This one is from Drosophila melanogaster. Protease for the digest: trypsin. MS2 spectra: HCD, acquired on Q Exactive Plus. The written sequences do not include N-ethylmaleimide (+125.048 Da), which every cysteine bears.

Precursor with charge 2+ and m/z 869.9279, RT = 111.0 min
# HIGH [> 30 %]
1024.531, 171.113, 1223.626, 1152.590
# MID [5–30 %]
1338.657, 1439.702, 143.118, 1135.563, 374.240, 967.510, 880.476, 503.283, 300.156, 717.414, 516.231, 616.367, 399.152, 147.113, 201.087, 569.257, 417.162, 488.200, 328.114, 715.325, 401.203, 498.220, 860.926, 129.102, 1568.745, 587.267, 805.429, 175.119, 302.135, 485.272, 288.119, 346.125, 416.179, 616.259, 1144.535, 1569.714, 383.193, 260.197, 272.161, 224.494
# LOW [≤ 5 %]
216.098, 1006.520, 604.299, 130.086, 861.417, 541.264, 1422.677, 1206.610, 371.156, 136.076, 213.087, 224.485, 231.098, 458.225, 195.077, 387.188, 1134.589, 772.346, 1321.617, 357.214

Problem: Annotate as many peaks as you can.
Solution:
- y9, 1024.531
- b2, 171.113
- y11, 1223.626
- y10, 1152.590
- y12, 1338.657
- y13, 1439.702
- a2, 143.118
- y10-NH3, 1135.563
- y3, 374.240
- y8, 967.510
- y7, 880.476
- y4, 503.283
- b3, 300.156
- y6, 717.414
- b5, 516.231
- y5, 616.367
- y1, 147.113
- int. AE, 201.087
- b6-H2O, 569.257
- int. AETD, 417.162
- int. ETD-H2O, 328.114
- b7, 715.325
- b4, 401.203
- b5-H2O, 498.220
- precursor-H2O²⁺, 860.926
- y1-H2O, 129.102
- y14, 1568.745
- b6, 587.267
- int. AET, 302.135
- y4-H2O, 485.272
- int. TDA, 288.119
- int. ETD, 346.125
- int. TDAQ, 416.179
- b4-H2O, 383.193
- y2, 260.197
- a3, 272.161
- y9-H2O, 1006.520
- y1-NH3, 130.086
- precursor-NH3²⁺, 861.417
- y13-NH3, 1422.677
- y11-NH3, 1206.610
- immonium Y, 136.076
- int. ET-H2O, 213.087
- int. ET, 231.098
- int. TLEN, 458.225
- y10-H2O, 1134.589
- b8, 772.346
- y12-NH3, 1321.617
- y3-NH3, 357.214

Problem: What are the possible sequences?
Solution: VAETDAQGSYTLENLK (0.99)

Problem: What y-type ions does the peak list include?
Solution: y1, y2, y3, y4, y5, y6, y7, y8, y9, y10, y11, y12, y13 and y14.